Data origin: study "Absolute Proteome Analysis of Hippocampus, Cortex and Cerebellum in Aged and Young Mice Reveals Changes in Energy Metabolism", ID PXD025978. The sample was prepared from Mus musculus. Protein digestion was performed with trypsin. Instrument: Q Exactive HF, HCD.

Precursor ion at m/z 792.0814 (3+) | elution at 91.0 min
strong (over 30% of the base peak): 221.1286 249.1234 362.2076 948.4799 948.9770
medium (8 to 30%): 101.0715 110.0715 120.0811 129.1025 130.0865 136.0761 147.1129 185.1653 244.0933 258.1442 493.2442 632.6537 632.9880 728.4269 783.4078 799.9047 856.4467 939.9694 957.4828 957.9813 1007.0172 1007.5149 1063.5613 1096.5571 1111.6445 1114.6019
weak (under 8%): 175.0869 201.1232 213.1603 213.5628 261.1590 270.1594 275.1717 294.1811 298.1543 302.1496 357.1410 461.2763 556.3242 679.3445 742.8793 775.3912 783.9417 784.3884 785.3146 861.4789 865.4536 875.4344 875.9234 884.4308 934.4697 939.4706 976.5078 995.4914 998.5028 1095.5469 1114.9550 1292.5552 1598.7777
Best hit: TFLVW[Oxidation]INEEDHLRVISMQK
How sure: highly likely
Mods: oxidation on W5
Molecular formula: C107H168N28O31S
Calculated mass: 2373.2151 Da
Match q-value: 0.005
Protein: Creatine kinase B-type (Ckb, Q04447)
Taxon: Mus musculus
What each peak is:
147.11,y1
275.17,y2
493.24,y4
1111.64,y9
556.32,y9^2+
742.88,y12^2+
799.90,y13^2+
856.45,y14^2+
957.48,y15^2+
1007.02,y16^2+
1063.56,y17^2+
249.12,b2
362.21,b3
461.28,b4
129.10,y1-H2O
130.09,y1-NH3
258.14,y2-NH3
948.48,y15-H2O^2+
948.98,y15-NH3^2+
998.50,y16-NH3^2+
976.51,b16-NH3^2+
221.13,a2
185.17,internal LV-CO
201.12,internal IS
213.16,internal LV
244.09,internal NE
261.16,internal FL
302.15,internal VW[Oxidation]
101.07,immonium Q
110.07,immonium H
120.08,immonium F
957.98,y15^2+ iso1
1007.51,y16^2+ iso1